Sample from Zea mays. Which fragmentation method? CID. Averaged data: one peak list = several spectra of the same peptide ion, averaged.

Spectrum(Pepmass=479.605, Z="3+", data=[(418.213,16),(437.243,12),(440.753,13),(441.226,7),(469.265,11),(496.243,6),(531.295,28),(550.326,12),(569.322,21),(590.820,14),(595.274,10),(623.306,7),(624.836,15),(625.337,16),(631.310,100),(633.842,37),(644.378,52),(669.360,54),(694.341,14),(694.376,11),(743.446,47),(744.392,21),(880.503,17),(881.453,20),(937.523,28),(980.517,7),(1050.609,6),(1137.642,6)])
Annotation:
y(3) +GWR 418.213
y(4) +L 531.295
y(5) +I 644.378
y(6) +V 743.446
y(7) +H 880.503
y(7)++ 440.753
y(8) +G 937.523
y(8)++ 469.265
y(9) +L 1050.609
y(10) +S 1137.642
y(10)++ 569.322
y(11)++ +E 633.842
y(12)++ +A 669.360
b(7) 694.341
y(11)-H2O++ 624.836
y(11)-H2O++ M+1 625.337
Proposed sequence: VAESLGHVILGWR
P(correct): 99%
Modified residues: none | Theoretical neutral mass: 1435.7936 Da | Matched intensity: 63% | Residues whose order the peaks leave open: G11-R13